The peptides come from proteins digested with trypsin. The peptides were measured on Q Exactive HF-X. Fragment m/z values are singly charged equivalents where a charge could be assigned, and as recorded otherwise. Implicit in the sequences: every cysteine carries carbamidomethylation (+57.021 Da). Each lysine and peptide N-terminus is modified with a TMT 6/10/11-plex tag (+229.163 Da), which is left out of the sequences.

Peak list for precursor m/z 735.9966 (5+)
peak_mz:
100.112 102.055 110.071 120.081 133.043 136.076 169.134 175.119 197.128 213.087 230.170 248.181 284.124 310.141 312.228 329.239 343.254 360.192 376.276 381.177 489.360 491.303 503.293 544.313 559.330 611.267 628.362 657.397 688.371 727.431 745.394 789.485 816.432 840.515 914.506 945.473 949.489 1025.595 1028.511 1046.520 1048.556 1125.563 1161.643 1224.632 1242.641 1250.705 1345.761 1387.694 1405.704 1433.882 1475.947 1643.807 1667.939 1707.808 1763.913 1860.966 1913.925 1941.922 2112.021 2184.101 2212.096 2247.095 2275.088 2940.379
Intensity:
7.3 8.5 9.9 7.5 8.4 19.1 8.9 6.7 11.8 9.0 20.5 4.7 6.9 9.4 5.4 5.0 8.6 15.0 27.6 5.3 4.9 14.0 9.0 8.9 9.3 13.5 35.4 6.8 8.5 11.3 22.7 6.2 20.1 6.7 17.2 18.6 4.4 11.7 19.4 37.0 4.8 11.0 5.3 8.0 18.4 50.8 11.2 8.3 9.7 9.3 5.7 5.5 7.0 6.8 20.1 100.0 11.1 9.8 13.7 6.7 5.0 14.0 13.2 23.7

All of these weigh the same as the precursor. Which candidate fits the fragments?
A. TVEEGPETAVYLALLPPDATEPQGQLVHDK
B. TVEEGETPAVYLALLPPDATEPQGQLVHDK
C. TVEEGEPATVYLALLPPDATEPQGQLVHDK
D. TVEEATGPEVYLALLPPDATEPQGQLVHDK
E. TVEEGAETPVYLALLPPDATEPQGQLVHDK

Option E, TVEEGAETPVYLALLPPDATEPQGQLVHDK. The number of matched b and y ions is 14 for A, 14 for B, 14 for C, 13 for D and 17 for E.

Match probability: 98%
Matched peaks:
- imm E, 102.055
- imm H, 110.071
- imm Y, 136.076
- internal PV-28, 169.134
- internal PV, 197.128
- internal PD, 213.087
- intact tag, 230.170
- internal PDA, 284.124
- internal PPD, 310.141
- internal PVY, 360.192
- y1, 376.276
- internal PPDA, 381.177
- y2, 491.303
- internal PVYLA, 544.313
- b3, 559.330
- internal PPDATE, 611.267
- y3, 628.362
- internal PVYLAL, 657.397
- b4, 688.371
- y4, 727.431
- b5, 745.394
- b6, 816.432
- y5, 840.515
- b7, 945.473
- y7, 1025.595
- b8-18, 1028.511
- b8, 1046.520
- b9-18, 1125.563
- b10-18, 1224.632
- b10, 1242.641
- y9, 1250.705
- b11-18, 1387.694
- b11, 1405.704
- y14, 1763.913
- y15, 1860.966